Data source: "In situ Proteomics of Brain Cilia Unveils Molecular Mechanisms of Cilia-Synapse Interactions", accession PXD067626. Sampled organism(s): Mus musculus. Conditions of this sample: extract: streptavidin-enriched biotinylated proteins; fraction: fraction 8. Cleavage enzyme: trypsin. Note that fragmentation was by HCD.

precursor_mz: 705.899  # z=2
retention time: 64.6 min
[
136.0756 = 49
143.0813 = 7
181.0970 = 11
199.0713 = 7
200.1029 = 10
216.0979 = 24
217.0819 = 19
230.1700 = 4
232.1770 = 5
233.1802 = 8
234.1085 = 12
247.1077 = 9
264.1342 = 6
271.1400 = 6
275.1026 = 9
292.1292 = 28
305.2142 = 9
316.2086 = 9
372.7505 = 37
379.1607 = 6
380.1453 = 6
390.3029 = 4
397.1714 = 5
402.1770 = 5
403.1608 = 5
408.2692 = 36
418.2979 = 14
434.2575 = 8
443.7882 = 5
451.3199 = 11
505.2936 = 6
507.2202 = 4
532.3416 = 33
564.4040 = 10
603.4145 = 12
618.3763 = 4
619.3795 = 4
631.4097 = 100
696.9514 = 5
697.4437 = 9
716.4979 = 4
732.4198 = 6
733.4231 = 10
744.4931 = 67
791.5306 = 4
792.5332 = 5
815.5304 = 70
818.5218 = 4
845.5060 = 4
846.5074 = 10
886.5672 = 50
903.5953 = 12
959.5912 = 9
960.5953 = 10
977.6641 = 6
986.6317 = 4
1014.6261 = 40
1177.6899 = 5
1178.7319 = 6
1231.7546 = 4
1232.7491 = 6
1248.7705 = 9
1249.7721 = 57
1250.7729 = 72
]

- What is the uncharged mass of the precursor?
  Applying (m/z − 1.00728) × 2 yields 1409.783 Da.

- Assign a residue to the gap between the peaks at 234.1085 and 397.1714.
  Here the gap is 163.0629, a match for tyrosine (Y) with its residue mass of 163.0633.

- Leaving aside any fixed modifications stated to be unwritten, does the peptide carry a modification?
  Yes, this peptide carries a TMTpro tag on the N-terminus.

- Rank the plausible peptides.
  1. [+304.2071]-INVLAAQYQS - 99%

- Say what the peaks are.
  136.0756	imm Y
143.0813	internal-AA
200.1029	internal-AQ
216.0979	y2-H2O
217.0819	y2-NH3
234.1085	y2
264.1342	internal-QY-CO
271.1400	internal-AAQ
292.1292	internal-QY
305.2142	tag ion
379.1607	y3-H2O
380.1453	y3-NH3
390.3029	a1
397.1714	y3
418.2979	b1
507.2202	y4-H2O
532.3416	b2
603.4145	a3
631.4097	b3
716.4979	a4
744.4931	b4
815.5304	b5
886.5672	b6
986.6317	a7
1014.6261	b7
1177.6899	b8

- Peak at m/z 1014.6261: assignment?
  The ion b7 gives the peak at m/z 1014.6261; it corresponds to the first 7 residues (INVLAAQ), charge 1+.

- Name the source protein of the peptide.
  Dynamin-1-like protein (Dnm1l, Q8K1M6), residues 308 to 317.

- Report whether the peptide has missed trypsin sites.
  No.

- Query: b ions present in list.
  b1, b2, b3, b4, b5, b6, b7 and b8.